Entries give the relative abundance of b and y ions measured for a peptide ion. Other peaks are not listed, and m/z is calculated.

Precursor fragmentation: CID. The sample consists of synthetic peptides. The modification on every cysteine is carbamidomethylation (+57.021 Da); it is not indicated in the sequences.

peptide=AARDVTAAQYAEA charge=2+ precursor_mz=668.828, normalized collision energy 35
219.098   300 "y2+"
290.135   300 "y3+"
442.733   200 "b9++"
453.198   1100 "y4+"
513.278   700 "b5+"
524.265   1600 "b10++"
559.783   2000 "b11++"
581.257   1000 "y5+"
597.791   100 "y11++"
614.326   600 "b6+"
624.304   10000 "b12++"
633.310   200 "y12++"
652.294   800 "y6+"
685.363   1400 "b7+"
723.331   300 "y7+"
756.400   1600 "b8+"
824.378   400 "y8+"
884.458   2600 "b9+"
1047.522   1500 "b10+"
1118.559   1899 "b11+"

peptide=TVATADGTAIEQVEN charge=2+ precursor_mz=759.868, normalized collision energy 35
262.103   789 "y2+"
272.160   526 "b3+"
361.172   789 "y3+"
373.208   526 "b4+"
444.245   1053 "b5+"
489.230   1053 "y4+"
559.272   789 "b6+"
616.294   789 "b7+"
618.273   4736 "y5+"
717.341   1842 "b8+"
731.357   10000 "y6+"
788.378   1053 "b9+"
802.394   1842 "y7+"
901.463   3684 "b10+"
903.442   526 "y8+"
960.463   1316 "y9+"
1030.505   1842 "b11+"
1075.490   1578 "y10+"
1146.527   526 "y11+"
1158.564   1578 "b12+"
1247.575   789 "y12+"
1257.632   2632 "b13+"
1386.675   1316 "b14+"

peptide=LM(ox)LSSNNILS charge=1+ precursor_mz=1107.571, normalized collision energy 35
461.243   100 "b4+"
548.275   100 "b5+"
647.336   300 "y6+"
662.318   500 "b6+"
734.368   600 "y7+"
776.361   1600 "b7+"
847.452   1600 "y8+"
889.445   9800 "b8+"
994.487   200 "y9+"
1002.529   10000 "b9+"

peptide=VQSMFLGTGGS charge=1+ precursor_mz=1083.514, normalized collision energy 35
378.162   200 "y5+"
491.246   1899 "y6+"
593.275   500 "b5+"
638.314   2600 "y7+"
706.359   3601 "b6+"
763.381   2000 "b7+"
769.355   1200 "y8+"
856.387   3000 "y9+"
864.428   3601 "b8+"
921.450   2300 "b9+"
978.471   10000 "b10+"
984.445   400 "y10+"

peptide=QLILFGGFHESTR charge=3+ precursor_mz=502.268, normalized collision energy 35
242.150   300 "b2+"
315.154   1400 "y5++"
355.234   200 "b3+"
363.199   600 "y3+"
388.688   200 "y6++"
417.199   700 "y7++"
445.709   8599 "y8++"
492.241   1200 "y4+"
519.244   10000 "y9++"
575.786   7402 "y10++"
629.300   800 "y5+"
632.328   4800 "y11++"
833.390   100 "y7+"
890.411   300 "y8+"
1037.480   300 "y9+"

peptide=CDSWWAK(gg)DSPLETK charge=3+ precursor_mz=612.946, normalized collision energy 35
245.647   100 "y4++"
248.160   2000 "y2+"
276.065   1100 "b2+"
294.174   500 "y5++"
337.690   200 "y6++"
363.097   800 "b3+"
377.203   500 "y3+"
490.287   700 "y4+"
516.272   10000 "y8++"
524.719   1200 "b7++"
549.176   1100 "b4+"
551.791   6401 "y9++"
582.232   2300 "b8++"
587.340   7202 "y5+"
625.748   400 "b9++"
644.830   1801 "y10++"
674.372   4399 "y6+"
730.817   400 "b11++"
735.255   4600 "b5+"
737.870   1400 "y11++"
781.386   2700 "y12++"
789.399   7998 "y7+"
795.338   1500 "b12++"
806.293   2300 "b6+"
838.899   700 "y13++"
845.862   700 "b13++"
1031.537   700 "y8+"
1048.431   100 "b7+"
1102.574   300 "y9+"
1163.458   100 "b8+"
1250.490   100 "b9+"